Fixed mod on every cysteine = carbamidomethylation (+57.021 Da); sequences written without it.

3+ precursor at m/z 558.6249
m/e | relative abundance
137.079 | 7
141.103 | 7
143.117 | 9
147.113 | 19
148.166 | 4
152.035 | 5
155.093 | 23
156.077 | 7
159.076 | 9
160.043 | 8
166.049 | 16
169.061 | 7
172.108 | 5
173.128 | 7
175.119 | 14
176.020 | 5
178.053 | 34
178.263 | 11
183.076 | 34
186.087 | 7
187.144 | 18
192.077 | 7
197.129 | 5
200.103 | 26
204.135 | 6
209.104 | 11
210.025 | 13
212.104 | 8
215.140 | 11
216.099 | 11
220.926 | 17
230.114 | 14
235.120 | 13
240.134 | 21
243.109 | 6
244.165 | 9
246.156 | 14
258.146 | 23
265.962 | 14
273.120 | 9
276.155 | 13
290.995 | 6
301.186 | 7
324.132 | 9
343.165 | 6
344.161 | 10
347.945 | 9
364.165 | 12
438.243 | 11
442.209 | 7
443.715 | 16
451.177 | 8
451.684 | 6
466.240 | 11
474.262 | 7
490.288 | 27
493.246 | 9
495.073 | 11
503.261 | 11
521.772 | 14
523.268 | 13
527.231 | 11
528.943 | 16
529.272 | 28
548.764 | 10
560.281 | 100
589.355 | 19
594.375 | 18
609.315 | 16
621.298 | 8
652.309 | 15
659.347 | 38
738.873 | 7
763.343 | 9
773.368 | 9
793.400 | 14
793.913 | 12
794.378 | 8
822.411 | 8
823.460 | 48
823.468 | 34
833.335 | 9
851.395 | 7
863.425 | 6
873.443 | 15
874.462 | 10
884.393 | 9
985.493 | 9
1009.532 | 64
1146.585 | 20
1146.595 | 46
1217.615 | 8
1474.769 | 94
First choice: AQGSLAHGEPHVTLEK, near certain
Modified residues: none; Calculated monoisotopic mass: 1672.8533 Da; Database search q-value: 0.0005; Order taken from the database: A1-Q2, G3-S4, G8-E9, P10-H11, T13-L14
Matched peaks: 1474.77 [y14]; 1009.53 [y9]; 1146.60 [y10]; 183.08 [b2-NH3]; 823.47 [y7]; 490.29 [y4]; 200.10 [b2]; 258.15 [y2-H2O]; 589.36 [y5]; 147.11 [y1]; 609.32 [y11^2+]; 793.40 [y15-NH3^2+]; 276.16 [y2]; 344.16 [b4]; 273.12 [int. QGS]; 324.13 [int. HGE]; 1217.62 [y11]; 851.40 [b9]; 172.11 [a2]

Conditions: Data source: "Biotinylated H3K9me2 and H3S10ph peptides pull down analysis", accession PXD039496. Source species: Mus musculus. Experimental condition: strain: EGFP-SSC cell line; material: spermatogonial stem cell lysate; treatment: H3K9me2 peptide bait; time: 48 h differentiation co-culture; extract: biotin-streptavidin peptide pull-down, on-bead digest. Enzyme used for proteolysis: trypsin. The spectra were recorded on Orbitrap Fusion Lumos. The software merged each recognised isotope cluster into one peak at charge 1.